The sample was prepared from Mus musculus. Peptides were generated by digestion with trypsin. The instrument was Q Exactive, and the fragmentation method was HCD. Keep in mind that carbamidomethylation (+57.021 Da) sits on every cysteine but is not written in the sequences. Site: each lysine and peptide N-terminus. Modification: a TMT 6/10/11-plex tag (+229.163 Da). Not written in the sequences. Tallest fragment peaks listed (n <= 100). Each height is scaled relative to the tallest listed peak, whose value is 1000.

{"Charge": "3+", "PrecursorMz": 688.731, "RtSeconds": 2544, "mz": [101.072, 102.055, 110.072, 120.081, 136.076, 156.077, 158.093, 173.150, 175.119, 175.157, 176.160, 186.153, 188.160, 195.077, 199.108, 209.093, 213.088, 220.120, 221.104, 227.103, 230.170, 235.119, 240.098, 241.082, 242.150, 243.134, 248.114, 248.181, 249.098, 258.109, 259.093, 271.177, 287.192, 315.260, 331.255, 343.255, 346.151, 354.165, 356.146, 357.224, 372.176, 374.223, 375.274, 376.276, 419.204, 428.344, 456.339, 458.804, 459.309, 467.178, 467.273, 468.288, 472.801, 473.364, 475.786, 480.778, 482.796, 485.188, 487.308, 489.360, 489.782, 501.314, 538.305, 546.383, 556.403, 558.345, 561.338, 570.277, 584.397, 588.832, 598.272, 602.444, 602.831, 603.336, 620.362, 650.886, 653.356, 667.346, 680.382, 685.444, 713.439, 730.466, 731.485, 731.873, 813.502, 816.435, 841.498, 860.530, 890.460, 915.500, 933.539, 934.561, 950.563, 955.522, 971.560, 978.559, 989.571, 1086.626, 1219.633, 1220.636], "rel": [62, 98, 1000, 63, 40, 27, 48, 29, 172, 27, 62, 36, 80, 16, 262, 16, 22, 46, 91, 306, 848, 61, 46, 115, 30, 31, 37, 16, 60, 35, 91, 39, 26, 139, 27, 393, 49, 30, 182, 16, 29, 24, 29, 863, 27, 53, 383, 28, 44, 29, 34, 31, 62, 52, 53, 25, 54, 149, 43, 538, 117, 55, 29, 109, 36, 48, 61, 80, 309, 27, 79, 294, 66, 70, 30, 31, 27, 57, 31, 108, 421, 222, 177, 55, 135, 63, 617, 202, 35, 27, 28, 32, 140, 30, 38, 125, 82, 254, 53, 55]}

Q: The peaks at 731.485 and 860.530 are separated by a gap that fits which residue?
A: The interval measures 129.045 and matches glutamate (E), residue mass 129.043.

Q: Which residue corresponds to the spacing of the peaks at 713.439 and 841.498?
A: Measured gap 128.059 versus residue mass 128.059: a match to glutamine (Q).

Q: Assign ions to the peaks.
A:
- 110.072: immonium H
- 376.276: y1
- 230.170: tag ion
- 841.498: b5
- 489.360: y2
- 713.439: b4
- 343.255: b1
- 456.339: b2
- 584.397: b3
- 227.103: internal PE
- 602.444: y3
- 199.108: internal PE-CO
- 1086.626: y7
- 860.530: y5
- 356.146: internal PEE
- 731.485: y4
- 485.188: internal PEEE
- 950.563: a6
- 315.260: a1
- 813.502: a5
- 978.559: b6
- 489.782: b6++
- 241.082: internal EE-H2O
- 685.444: a4
- 102.055: immonium E
- 259.093: internal EE
- 989.571: y6
- 598.272: internal PEEEL
- 603.336: y8-H2O++
- 602.831: b8++
- 101.072: immonium Q
- 235.119: internal HP
- 667.346: b9++
- 731.873: b10++
- 428.344: a2
- 240.098: internal QE-H2O
- 971.560: y6-H2O
- 556.403: a3
- 258.109: internal QE
- 243.134: internal EL
- 242.150: internal IQ
- 354.165: internal EEL-H2O
- 372.176: internal EEL
- 538.305: b7++
- 480.778: b6-H2O++
- 209.093: internal PE-H2O

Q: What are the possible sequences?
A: {"LIQEQHPEEELIK": "near certain"}

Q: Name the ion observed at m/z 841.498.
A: m/z 841.498, ion b5, the first 5 residues (LIQEQ), charge 1+.